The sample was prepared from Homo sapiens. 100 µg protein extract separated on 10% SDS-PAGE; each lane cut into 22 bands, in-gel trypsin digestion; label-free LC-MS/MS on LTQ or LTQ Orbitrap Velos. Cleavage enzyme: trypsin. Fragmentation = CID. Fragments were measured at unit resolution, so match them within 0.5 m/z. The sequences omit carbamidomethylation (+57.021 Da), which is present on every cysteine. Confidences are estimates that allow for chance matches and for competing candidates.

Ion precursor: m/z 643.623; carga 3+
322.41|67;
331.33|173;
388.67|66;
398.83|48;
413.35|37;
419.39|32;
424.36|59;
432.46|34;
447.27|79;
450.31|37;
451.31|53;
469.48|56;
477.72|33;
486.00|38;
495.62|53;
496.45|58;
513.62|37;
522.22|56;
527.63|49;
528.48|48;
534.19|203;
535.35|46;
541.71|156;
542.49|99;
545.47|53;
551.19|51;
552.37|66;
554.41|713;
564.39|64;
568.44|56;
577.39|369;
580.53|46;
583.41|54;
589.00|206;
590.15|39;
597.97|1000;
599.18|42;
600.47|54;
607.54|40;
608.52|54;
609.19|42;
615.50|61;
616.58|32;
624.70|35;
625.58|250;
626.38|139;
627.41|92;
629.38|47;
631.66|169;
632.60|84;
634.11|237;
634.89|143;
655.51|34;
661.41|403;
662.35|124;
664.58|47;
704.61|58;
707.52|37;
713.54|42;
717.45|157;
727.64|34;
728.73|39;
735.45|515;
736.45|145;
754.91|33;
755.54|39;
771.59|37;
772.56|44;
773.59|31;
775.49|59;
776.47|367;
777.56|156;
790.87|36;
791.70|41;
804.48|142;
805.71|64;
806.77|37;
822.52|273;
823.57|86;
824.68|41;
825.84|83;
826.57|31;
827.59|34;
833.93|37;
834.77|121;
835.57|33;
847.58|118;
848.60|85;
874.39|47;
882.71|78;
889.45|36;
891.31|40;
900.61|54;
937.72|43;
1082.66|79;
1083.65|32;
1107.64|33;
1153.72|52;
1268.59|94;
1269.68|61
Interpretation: FLCTGGVSPYADPNTCR[+14.0157]
Confidence: high
Modifications: methylation on R17
Calculated mass: 1927.8557 Da
Bond coverage: 9 of 16
Protein's organism: Homo sapiens
Order taken from the database: F1-L2, T4-V7, P9-Y10, T15-R17
Ions assigned:
ion	m/z
y10 2+	597.97
y9 2+	554.41
b7	735.45
y5	661.41
b11 2+	577.39
y6	776.47
b8	822.52
y10-H2O 2+	589.00
y5 2+ or y2-H2O	331.33
b7-H2O	717.45
y6 M+1	777.56
b10 2+	541.71
b7 M+1	736.45
b8-H2O	804.48
y5 M+1	662.35
y15 2+	834.77
y7	847.58
b12	1268.59
b8 M+1	823.57
b10	1082.66
y4	564.39
b12 M+1	1269.68
b11	1153.72
y3	450.31
y14 2+	754.91
y9	1107.64
b10 M+1	1083.65